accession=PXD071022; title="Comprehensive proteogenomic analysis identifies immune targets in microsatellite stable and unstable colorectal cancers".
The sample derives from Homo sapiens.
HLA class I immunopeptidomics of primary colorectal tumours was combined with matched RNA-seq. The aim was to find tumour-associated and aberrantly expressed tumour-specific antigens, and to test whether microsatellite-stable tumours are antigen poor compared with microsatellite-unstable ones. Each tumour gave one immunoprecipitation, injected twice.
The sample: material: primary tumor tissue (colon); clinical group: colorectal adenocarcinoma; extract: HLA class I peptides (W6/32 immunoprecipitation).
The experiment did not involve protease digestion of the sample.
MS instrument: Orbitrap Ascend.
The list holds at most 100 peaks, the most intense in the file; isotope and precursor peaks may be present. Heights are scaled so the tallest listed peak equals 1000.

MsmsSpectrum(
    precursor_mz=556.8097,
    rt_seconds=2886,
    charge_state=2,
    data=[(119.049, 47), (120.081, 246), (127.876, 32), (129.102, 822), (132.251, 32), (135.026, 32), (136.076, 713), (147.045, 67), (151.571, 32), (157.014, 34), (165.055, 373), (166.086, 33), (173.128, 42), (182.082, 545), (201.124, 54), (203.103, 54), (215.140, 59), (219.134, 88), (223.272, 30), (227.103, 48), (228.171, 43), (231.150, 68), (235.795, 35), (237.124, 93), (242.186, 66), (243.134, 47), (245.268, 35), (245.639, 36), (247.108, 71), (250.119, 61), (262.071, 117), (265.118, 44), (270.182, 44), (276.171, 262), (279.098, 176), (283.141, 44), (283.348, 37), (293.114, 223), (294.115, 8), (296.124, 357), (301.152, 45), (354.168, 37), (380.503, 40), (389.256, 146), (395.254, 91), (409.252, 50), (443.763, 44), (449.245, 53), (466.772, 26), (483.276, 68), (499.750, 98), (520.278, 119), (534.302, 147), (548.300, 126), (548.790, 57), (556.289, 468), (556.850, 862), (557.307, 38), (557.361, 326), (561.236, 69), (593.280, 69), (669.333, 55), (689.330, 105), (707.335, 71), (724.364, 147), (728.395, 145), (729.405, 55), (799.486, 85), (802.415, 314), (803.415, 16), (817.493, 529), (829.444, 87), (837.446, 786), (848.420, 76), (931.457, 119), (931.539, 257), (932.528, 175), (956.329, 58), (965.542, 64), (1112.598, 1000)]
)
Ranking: {"FKIKNSVNY": "99%"}
Mods: none
Theoretical neutral mass: 1111.6026 Da
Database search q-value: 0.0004
Protein match: Alkaline ceramidase 3 (ACER3, Q9NUN7)
Position in protein: 111-119
Species: Homo sapiens
Stretches of unproven order: K4-V7
Annotation:
| m/z | ion |
|---|---|
| 120.08 | imm F |
| 136.08 | imm Y |
| 182.08 | y1 |
| 242.19 | KI internal |
| 276.17 | b2 |
| 279.10 | y2-17 |
| 283.14 | NSV-18 internal |
| 296.12 | y2 |
| 301.15 | NSV internal |
| 354.17 | y6-17^2 |
| 389.26 | b3 |
| 409.25 | b7^2 |
| 483.28 | y8^2 |
| 548.30 | prec-17^2 |
| 707.34 | y6-17 |
| 724.36 | y6 |
| 799.49 | b7-18 |
| 817.49 | b7 |
| 837.45 | y7 |
| 931.54 | b8 |
| 965.54 | y8 |